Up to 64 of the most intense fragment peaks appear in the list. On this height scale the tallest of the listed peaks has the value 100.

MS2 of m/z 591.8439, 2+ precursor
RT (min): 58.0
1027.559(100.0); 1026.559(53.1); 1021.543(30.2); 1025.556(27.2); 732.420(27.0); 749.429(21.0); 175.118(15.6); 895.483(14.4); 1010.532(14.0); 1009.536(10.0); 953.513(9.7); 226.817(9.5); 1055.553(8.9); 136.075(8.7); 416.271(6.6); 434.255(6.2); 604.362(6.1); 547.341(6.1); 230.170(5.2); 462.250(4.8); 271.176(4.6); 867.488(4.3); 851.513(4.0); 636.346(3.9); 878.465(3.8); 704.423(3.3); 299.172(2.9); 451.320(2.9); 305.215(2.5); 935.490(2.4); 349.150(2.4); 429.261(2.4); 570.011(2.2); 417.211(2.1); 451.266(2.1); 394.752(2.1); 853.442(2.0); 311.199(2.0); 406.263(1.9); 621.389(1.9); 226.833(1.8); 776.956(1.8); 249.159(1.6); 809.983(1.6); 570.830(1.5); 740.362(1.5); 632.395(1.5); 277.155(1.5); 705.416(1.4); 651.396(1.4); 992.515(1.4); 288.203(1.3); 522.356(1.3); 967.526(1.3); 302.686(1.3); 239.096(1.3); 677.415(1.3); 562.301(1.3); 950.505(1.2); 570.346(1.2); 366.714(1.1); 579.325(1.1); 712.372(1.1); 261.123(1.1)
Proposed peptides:
1. [TMTpro]-ELGQYIR (0.99)
Modified residues: a TMTpro tag on the N-terminus
Molecular formula: C47[13C]7H88N12[15N]2O15
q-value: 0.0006
Order not shown by the fragments: none
Identified fragments:
1027.559(100.0) unassigned; 1026.559(53.1) unassigned; 1021.543(30.2) unassigned; 1025.556(27.2) unassigned; 732.420(27.0) b4; 749.429(21.0) y6; 175.118(15.6) y1; 895.483(14.4) b5; 1010.532(14.0) unassigned; 1009.536(10.0) unassigned; 953.513(9.7) unassigned; 226.817(9.5) unassigned; 1055.553(8.9) unassigned; 136.075(8.7) imm(Y); 416.271(6.6) unassigned; 434.255(6.2) b1; 604.362(6.1) b3; 547.341(6.1) b2; 230.170(5.2) unassigned; 462.250(4.8) unassigned; 271.176(4.6) y2-17; 867.488(4.3) a5; 851.513(4.0) unassigned; 636.346(3.9) y5; 878.465(3.8) b5-17; 704.423(3.3) a4; 299.172(2.9) int LGQ; 451.320(2.9) unassigned; 305.215(2.5) tag ion; 935.490(2.4) unassigned; 349.150(2.4) int GQY; 429.261(2.4) unassigned; 570.011(2.2) unassigned; 417.211(2.1) unassigned; 451.266(2.1) y3; 394.752(2.1) unassigned; 853.442(2.0) unassigned; 311.199(2.0) unassigned; 406.263(1.9) a1; 621.389(1.9) unassigned; 226.833(1.8) unassigned; 776.956(1.8) unassigned; 249.159(1.6) unassigned; 809.983(1.6) unassigned; 570.830(1.5) unassigned; 740.362(1.5) unassigned; 632.395(1.5) unassigned; 277.155(1.5) unassigned; 705.416(1.4) unassigned; 651.396(1.4) unassigned; 992.515(1.4) unassigned; 288.203(1.3) y2; 522.356(1.3) unassigned; 967.526(1.3) unassigned; 302.686(1.3) unassigned; 239.096(1.3) unassigned; 677.415(1.3) unassigned; 562.301(1.3) y4-17; 950.505(1.2) unassigned; 570.346(1.2) unassigned; 366.714(1.1) unassigned; 579.325(1.1) y4; 712.372(1.1) unassigned; 261.123(1.1) unassigned

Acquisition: The protease used was trypsin. The data come from Orbitrap Fusion Lumos.